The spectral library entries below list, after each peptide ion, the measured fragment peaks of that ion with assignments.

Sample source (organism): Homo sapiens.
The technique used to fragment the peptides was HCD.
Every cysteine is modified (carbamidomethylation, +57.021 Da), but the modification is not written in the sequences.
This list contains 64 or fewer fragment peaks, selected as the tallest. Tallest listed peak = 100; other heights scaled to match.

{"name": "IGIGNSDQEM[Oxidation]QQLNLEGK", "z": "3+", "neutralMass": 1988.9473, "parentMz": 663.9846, "peakList": [[121.378, 8], [129.102, 15, "y1-H2O+"], [135.157, 9], [137.812, 8], [139.219, 8], [143.117, 10, "a2+"], [153.663, 9], [171.112, 20, "b2+"], [179.573, 10], [185.163, 14], [204.133, 93, "y2+"], [218.876, 12], [228.133, 19, "int. LN"], [315.165, 21, "y3-H2O+"], [333.175, 54, "y3+"], [446.260, 34, "y4+"], [456.244, 15, "y8-H2O++"], [456.744, 16, "y8-NH3++"], [513.584, 16], [560.301, 89, "y5+"], [644.223, 20], [650.326, 24], [659.797, 18], [673.384, 100, "y6+"], [708.037, 22], [752.397, 17], [784.423, 23, "y7-NH3+"], [785.381, 27, "b8+"], [801.441, 60, "y7+"], [802.456, 21], [825.913, 17], [912.476, 30, "y8-NH3+"], [914.427, 27], [929.503, 18, "y8+"], [1113.407, 29], [1571.469, 20], [1717.897, 19], [1812.050, 22]]}
Certainty: high, 99%